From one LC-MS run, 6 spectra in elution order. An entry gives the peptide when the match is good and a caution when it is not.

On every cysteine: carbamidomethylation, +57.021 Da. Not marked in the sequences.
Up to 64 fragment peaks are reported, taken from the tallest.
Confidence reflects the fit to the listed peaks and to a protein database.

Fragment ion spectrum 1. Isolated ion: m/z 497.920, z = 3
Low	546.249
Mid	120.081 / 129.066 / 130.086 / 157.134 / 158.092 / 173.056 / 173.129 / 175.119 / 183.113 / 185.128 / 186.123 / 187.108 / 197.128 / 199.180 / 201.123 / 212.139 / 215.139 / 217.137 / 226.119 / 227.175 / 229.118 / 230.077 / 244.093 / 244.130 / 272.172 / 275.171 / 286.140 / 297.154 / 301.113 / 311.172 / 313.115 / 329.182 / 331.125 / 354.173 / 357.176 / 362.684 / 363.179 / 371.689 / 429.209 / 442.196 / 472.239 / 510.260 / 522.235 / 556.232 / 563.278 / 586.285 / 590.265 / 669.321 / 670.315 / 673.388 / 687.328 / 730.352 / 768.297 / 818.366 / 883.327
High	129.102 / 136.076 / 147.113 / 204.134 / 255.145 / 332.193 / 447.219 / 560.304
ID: IDKDNTMIIDGAGK via the M+1 peak
Estimated probability: 90%
Also possible: none in contention
Modifications: none | Matched intensity: 64% | From protein: Chaperonin GroEL (groEL, Q73NH7) | Order not shown by the fragments: I1-D2, K3-D4
Assigned peaks: y(1) = 147.113; y(2) = 204.134; y(3) = 275.171; y(4) = 332.193; y(5) = 447.219; y(6) = 560.304; y(7) = 673.388; y(10)++ = 510.260; b(2) = 229.118; b(4) = 472.239; b(5) = 586.285; b(6) = 687.328; b(7) = 818.366; y(1)-H2O = 129.102; y(1)-NH3 = 130.086; y(2)-H2O = 186.123; y(2)-NH3 = 187.108; y(5)-H2O = 429.209; b(6)-H2O = 669.321; a(2) = 201.123; int GA = 129.066; int DG = 173.056; int II-CO = 199.180; int II = 227.175; int DN = 230.077; int DGA = 244.093; int DK = 244.130; int IDG = 286.140; int DGAG = 301.113; int DNT-H2O = 313.115; int DNT = 331.125; int IDGA = 357.176

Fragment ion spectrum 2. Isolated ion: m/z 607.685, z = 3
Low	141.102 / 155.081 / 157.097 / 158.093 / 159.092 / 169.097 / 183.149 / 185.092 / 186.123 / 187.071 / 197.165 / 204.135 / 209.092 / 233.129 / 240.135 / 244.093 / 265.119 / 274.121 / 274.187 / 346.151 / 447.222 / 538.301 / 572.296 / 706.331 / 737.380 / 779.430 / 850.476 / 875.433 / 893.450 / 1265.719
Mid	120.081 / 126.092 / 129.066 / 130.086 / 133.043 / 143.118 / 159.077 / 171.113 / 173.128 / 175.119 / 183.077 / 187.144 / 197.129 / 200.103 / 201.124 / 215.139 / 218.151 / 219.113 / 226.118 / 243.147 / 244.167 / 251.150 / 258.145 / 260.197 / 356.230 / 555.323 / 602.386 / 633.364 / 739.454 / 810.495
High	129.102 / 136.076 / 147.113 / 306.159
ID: AQNKLPSSALAHGATILK via the M+1 peak
Estimated probability: 90%
Also possible: none in contention
Modifications: none | Matched intensity: 38% | From protein: Conserved domain protein (TDE_0571, Q73Q72) | Order not shown by the fragments: A1-Q2, N3-L5, P6-H12, G13-T15
Assigned peaks: y(1) = 147.113; y(2) = 260.197; y(3)++ = 187.144; y(6) = 602.386; y(13) = 1265.719; y(13)++ = 633.364; b(2) = 200.103; b(5) = 555.323; y(1)-H2O = 129.102; y(1)-NH3 = 130.086; b(2)-NH3 = 183.077; b(5)-NH3 = 538.301; int NKL = 356.230

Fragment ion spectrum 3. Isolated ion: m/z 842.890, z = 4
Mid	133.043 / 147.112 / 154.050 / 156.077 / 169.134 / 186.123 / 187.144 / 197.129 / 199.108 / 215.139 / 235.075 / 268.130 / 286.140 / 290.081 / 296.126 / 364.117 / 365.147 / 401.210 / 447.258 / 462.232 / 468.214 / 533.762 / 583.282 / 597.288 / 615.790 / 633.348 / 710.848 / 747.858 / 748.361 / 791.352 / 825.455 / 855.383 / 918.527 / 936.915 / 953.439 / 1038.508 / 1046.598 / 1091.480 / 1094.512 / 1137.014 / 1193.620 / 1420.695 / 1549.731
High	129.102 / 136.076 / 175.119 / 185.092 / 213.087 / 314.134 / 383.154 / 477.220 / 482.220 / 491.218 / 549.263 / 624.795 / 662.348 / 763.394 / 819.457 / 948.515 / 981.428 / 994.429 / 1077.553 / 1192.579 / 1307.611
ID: E(+14.02)GTSAE(+14.02)KDHIATIDYCELDDEGKTISGTER
Estimated probability: 60%
Also possible: E(+14.02)GTSAEKD(+14.02)HIATIDYCELDDEGKTISGTER, 10%; EGTSAE(+14.02)KD(+14.02)HIATIDYCELDDEGKTISGTER, 5%; other, 25%
Assigned peaks, assuming the first: y(1) = 175.119; y(4) = 462.232; y(5) = 549.263; y(6) = 662.348; y(7) = 763.394; y(9) = 948.515; y(10) = 1077.553; y(11) = 1192.579; y(12) = 1307.611; y(13) = 1420.695; y(13)++ = 710.848; y(14) = 1549.731; y(15)++ = 855.383; y(16)++ = 936.915; y(17)++ = 994.429; y(20)++ = 1137.014; imm. C(cam) = 133.043; imm. Y = 136.076

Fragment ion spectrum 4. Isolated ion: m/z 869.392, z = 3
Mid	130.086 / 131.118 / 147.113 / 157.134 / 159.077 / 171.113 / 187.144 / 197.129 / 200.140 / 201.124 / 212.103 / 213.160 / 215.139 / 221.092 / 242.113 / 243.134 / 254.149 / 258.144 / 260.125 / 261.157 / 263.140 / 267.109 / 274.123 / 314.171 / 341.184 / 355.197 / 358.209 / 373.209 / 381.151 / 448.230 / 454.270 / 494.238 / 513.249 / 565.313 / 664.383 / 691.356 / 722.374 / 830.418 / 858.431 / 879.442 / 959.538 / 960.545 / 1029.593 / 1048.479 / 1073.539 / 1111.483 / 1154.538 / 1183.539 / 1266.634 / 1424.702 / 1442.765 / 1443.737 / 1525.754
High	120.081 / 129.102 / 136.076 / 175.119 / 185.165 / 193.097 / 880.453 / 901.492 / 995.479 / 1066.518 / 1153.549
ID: GYEFDYNGNTPN(+0.98)SDKPISGVSWR via the M+2 peak
Estimated probability: 60%
Also possible: GYEFDYNGN(+0.98)TPNSDKPISGVSWR via the M+2 peak, 5%; other, 35%
Assigned peaks, assuming the first: y(1) = 175.119; y(3) = 448.230; y(6) = 691.356; y(8) = 901.492; y(9) = 1029.593; y(13) = 1443.737; y(13)++ = 722.374; y(16)++ = 858.431; b(2) = 221.092; y(21)-H2O++ = 1183.539; a(2) = 193.097; int ISG = 258.144; int DKP = 341.184; int PISG = 355.197; int DKPI = 454.270; imm. F = 120.081; imm. Y = 136.076

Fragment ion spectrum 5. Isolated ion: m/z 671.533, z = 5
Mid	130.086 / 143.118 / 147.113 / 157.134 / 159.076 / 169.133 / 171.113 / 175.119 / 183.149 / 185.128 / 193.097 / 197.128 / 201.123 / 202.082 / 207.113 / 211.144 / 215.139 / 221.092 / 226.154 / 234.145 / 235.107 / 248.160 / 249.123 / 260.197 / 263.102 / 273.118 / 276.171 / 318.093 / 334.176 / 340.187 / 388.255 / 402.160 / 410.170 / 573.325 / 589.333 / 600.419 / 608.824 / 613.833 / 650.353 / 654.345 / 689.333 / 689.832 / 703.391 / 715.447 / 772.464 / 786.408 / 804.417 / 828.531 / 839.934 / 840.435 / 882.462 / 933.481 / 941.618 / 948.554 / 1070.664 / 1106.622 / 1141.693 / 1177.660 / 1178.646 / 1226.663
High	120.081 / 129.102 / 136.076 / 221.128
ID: GKYHTFNFGPVELANMCGIPKEEVSEAVTK via the M+1 peak
Estimated probability: 55%
Also possible: other, 45%
Assigned peaks: y(1) = 147.113; y(2) = 248.160; y(11)++ = 608.824; b(12)++ = 689.333; y(1)-H2O = 129.102; y(1)-NH3 = 130.086; y(4)-NH3++ = 201.123; imm. F = 120.081; imm. Y = 136.076; b(12)++ iso1 = 689.832

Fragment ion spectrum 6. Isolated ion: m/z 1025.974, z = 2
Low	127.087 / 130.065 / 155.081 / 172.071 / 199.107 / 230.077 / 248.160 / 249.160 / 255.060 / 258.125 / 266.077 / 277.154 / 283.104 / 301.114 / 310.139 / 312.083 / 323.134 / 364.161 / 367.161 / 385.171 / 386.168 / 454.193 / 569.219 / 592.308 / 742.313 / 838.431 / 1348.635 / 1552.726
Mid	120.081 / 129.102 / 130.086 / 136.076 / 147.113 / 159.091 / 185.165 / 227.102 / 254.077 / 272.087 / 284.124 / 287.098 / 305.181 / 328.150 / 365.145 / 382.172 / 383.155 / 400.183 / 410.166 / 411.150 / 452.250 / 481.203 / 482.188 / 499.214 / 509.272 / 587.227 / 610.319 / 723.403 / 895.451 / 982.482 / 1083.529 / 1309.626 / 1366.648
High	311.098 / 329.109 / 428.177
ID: (+42.01)-DNGVAWGPETSGDITGFGTK
Estimated probability: 40%
Also possible: other, 60%
Assigned peaks: y(1) = 147.113; y(2) = 248.160; y(3) = 305.181; y(4) = 452.250; y(5) = 509.272; y(6) = 610.319; y(7) = 723.403; y(8) = 838.431; y(9) = 895.451; y(10) = 982.482; y(11) = 1083.529; y(13) = 1309.626; y(14) = 1366.648; y(15) = 1552.726; b(2) = 272.087; b(3) = 329.109; b(4) = 428.177; b(5) = 499.214; b(7) = 742.313; y(1)-H2O = 129.102; y(1)-NH3 = 130.086; y(6)-H2O = 592.308; y(14)-H2O = 1348.635; b(2)-H2O = 254.077; b(2)-NH3 = 255.060; b(3)-H2O = 311.098; b(3)-NH3 = 312.083; b(4)-H2O = 410.166; b(4)-NH3 = 411.150; b(5)-H2O = 481.203; b(5)-NH3 = 482.188; a(3) = 301.114; a(4) = 400.183; int GP-CO = 127.087; int GP = 155.081; int NG = 172.071; int PE-CO = 199.107; int PE = 227.102; int AW = 258.125; int GPE = 284.124; int PET-H2O = 310.139; int PET = 328.150; int GPET = 385.171; int PETSGD = 587.227; imm. F = 120.081; imm. W = 159.091

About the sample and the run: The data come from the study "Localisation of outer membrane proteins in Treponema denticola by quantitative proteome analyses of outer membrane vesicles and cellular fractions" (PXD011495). The sample analysed here came from Treponema denticola ATCC 35405. Recorded for this sample: strain: ATCC 35405. The proteins underwent trypsin digestion. Spectra from Q Exactive.